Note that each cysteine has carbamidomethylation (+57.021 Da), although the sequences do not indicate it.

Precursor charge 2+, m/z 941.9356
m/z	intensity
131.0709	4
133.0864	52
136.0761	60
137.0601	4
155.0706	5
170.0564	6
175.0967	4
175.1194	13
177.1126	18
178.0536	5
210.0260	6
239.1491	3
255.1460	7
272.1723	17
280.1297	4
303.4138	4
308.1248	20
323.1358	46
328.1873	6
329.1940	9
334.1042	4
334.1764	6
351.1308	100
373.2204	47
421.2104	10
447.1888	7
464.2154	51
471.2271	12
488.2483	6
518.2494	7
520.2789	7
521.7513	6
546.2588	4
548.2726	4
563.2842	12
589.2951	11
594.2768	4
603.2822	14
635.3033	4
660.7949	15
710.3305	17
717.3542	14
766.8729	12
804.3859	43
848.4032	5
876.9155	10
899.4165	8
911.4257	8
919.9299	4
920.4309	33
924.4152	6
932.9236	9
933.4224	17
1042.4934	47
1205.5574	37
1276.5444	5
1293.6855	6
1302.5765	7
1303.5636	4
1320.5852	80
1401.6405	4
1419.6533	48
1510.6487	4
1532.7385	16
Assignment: [Carbamyl]-SGYLVDYTHSQTDTPR
Confidence: fairly confident, 85%
Monoisotopic mass: 1881.8493 Da | Matched intensity: 77% | Backbone bonds with an ion: 15 of 15 | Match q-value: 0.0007 | Protein match: Putative Iron(III) dicitrate transport protein FecA (NITINOP_1884, A0A0S4KUJ1) | Location: 235-250 | Protein's organism: Candidatus Nitrospira | Order not shown by the fragments: none
Marked peaks: 136.08 -> imm(Y), 170.06 -> b(2)-H2O, 175.12 -> y(1), 255.15 -> y(2)-NH3, 272.17 -> y(2), 323.14 -> a(3), 328.19 -> LVD internal, 334.18 -> GYL internal, 351.13 -> b(3), 373.22 -> y(3), 464.22 -> b(4), 471.23 -> y(8)^2+, 488.25 -> y(4), 521.75 -> y(9)^2+, 563.28 -> b(5), 589.30 -> y(5), 594.28 -> y(10)-H2O^2+, 603.28 -> y(10)^2+, 660.79 -> y(11)^2+, 710.33 -> y(12)^2+, 717.35 -> y(6), 766.87 -> y(13)^2+, 804.39 -> y(7), 848.40 -> y(14)^2+, 876.92 -> y(15)^2+, 924.42 -> b(8)-H2O, 932.92 -> precursor-H2O^2+, 933.42 -> precursor-NH3^2+, 1042.49 -> y(9), 1205.56 -> y(10), 1302.58 -> y(11)-H2O, 1303.56 -> y(11)-NH3, 1320.59 -> y(11), 1401.64 -> y(12)-H2O, 1419.65 -> y(12), 1510.65 -> b(13), 1532.74 -> y(13)

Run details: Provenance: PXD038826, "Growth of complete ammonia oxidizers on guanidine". Sample organism: Candidatus Nitrospira inopinata. Cleavage enzyme: trypsin. Instrument and fragmentation method: Q Exactive HF, HCD.